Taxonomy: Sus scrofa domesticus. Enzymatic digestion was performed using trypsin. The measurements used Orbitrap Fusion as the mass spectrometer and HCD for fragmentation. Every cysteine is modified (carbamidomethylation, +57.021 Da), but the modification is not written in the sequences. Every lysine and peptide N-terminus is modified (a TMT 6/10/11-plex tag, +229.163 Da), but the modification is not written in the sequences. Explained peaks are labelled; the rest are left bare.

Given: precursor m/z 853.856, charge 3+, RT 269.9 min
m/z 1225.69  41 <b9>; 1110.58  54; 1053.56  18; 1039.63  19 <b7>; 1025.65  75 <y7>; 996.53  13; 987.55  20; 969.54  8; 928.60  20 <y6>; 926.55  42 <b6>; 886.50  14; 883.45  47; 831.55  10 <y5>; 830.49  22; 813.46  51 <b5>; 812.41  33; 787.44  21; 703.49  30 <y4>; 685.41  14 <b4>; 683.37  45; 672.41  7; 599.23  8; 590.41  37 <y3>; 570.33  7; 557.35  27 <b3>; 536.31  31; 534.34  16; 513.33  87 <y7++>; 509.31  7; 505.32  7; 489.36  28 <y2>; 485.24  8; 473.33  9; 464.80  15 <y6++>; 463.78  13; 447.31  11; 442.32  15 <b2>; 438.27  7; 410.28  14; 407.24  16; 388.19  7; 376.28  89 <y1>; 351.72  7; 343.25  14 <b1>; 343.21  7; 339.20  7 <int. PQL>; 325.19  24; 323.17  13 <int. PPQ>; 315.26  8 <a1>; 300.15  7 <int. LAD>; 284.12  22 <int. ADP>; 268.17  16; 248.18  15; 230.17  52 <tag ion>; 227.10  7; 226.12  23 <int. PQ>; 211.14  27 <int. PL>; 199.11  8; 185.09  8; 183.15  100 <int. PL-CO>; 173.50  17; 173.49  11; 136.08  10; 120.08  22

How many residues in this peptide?
It contains 19 residues.

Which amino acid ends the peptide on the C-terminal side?
K (lysine).

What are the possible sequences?
1. LVN(deam)QQLLADPLVPPQLTIK, probability 98%

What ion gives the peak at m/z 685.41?
The peak at m/z 685.41 belongs to b4, i.e. the first 4 residues (LVNQ), charge 1+.

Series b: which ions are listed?
b1, b2, b3, b4, b5, b6, b7 and b9.

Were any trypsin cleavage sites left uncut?
None were missed.